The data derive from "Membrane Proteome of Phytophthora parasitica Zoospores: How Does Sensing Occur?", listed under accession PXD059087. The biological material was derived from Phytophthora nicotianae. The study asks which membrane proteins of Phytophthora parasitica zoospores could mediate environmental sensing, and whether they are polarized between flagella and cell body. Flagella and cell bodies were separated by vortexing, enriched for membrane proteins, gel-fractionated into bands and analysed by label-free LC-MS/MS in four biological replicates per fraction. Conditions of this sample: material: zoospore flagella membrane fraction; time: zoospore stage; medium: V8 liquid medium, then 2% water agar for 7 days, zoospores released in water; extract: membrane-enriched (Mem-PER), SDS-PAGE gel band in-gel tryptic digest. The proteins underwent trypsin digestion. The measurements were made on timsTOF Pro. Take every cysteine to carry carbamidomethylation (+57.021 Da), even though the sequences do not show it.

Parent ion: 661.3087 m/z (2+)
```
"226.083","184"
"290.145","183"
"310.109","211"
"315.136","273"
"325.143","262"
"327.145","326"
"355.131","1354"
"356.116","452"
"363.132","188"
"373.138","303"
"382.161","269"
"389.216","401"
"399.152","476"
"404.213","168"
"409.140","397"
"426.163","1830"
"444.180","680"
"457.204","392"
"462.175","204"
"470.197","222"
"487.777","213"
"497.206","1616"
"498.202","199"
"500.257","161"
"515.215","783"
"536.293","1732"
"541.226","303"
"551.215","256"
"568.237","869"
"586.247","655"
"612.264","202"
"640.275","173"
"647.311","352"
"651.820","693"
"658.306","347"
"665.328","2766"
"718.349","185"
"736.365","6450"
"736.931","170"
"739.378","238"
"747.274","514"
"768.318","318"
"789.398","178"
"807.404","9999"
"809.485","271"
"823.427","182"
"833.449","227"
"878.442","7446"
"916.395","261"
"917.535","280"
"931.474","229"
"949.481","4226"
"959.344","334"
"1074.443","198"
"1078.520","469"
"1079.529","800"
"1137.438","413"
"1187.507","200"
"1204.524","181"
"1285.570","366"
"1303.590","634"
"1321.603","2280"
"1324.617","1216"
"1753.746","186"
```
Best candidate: ENEAAAAEFVDR, 99%
Theoretical neutral mass: 1320.5946 Da
Mass error: +6.2 ppm
Matched intensity: 78%
Cleavages seen: 9 of 11
Taxon: Phytophthora nicotianae
Measured neutral mass: 1320.603 Da
Ions assigned: 226.083 [b2-H2O] | 290.145 [y2] | 355.131 [b3-H2O] | 356.116 [b3-NH3] | 373.138 [b3] | 389.216 [y3] | 426.163 [b4-H2O] | 444.180 [b4] | 497.206 [b5-H2O] | 515.215 [b5] | 536.293 [y4] | 568.237 [b6-H2O] | 586.247 [b6] | 647.311 [y5-H2O] | 665.328 [y5] | 718.349 [y6-H2O] | 736.365 [y6] | 768.318 [b8-H2O] | 789.398 [y7-H2O] | 807.404 [y7] | 878.442 [y8] | 931.474 [y9-H2O] | 949.481 [y9] | 1078.520 [y10] | 1321.603 [p]